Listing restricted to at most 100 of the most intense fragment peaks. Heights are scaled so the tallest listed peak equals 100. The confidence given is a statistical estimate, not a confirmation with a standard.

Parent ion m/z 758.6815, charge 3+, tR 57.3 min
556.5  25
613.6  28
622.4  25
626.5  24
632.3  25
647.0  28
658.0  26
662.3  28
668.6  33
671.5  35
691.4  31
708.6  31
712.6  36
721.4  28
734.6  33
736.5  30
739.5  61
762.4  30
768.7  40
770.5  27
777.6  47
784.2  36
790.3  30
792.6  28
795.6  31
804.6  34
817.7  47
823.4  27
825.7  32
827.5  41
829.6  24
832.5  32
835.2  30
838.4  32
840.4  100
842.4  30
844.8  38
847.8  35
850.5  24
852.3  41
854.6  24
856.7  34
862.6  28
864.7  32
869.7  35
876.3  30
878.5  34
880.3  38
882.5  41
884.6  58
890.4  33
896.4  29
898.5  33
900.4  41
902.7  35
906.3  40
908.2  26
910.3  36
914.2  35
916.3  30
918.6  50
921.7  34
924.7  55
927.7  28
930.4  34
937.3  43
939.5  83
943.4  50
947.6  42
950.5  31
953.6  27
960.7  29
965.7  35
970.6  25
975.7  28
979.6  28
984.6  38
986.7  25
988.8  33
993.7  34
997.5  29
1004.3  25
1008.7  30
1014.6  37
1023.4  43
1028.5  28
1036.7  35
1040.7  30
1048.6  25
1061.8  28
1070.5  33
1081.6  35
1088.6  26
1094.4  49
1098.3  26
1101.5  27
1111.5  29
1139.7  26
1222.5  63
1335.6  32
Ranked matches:
* LDDGYRVC[+57.0215]DQIVTC[+57.0215]FQER [confident]
Theoretical neutral mass: 2273.0205 Da; Error: +1.0 ppm; Share of listed intensity explained: 14%; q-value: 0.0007; Protein: Protein kinase C and casein kinase II substrate protein 3-like isoform X1 (LOC110078592, A0ABM5GSM1); Residues: 103-120; Protein's organism: Pogona vitticeps; Neutral mass: 2273.023 Da; Stretches of unproven order: L1-D9, C14-R18
Fragment annotation:
739.5	y5
840.4	y6
939.5	y7
1094.4	b9
1222.5	b10
1335.6	b11
668.6	b11^2
768.7	b13^2
823.4	y6-17

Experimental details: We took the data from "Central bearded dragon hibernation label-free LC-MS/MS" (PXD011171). Species: Pogona vitticeps. The digesting enzyme was trypsin. Which instrument? Orbitrap Fusion Lumos. Fragment masses are of low resolution, good to about 0.5 m/z.